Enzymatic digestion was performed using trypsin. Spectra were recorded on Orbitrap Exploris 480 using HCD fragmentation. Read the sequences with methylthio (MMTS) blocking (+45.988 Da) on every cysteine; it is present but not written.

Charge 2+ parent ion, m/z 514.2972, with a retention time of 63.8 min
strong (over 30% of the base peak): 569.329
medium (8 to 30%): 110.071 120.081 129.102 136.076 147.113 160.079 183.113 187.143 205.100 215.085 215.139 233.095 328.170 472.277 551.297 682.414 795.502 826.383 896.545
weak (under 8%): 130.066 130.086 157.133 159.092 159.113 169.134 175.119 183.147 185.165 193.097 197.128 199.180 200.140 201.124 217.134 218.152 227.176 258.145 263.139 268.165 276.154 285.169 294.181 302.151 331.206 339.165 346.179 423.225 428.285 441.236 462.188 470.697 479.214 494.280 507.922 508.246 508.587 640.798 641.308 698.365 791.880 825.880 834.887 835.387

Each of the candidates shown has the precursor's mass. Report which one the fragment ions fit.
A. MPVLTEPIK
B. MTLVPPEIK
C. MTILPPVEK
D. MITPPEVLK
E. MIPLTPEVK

It's C: MTILPPVEK. Matched b and y ion counts: 3 for A, 6 for B, 10 for C, 4 for D and 3 for E.

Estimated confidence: 0.99
Peak identities:
569.329,y5
682.414,y6
328.170,b3-H2O
205.100,a2
233.095,b2
795.502,y7
215.085,b2-H2O
147.113,y1
129.102,y1-H2O
896.545,y8
187.143,int(TI-CO)
472.277,y4
215.139,int(TI)
199.180,int(IL-CO)
130.086,y1-NH3
346.179,b3
294.181,int(PPV)
423.225,int(PPVE)
197.128,int(PV)
227.176,int(IL)
285.169,y5 2+
276.154,y2
169.134,int(PV-CO)
258.145,y2-H2O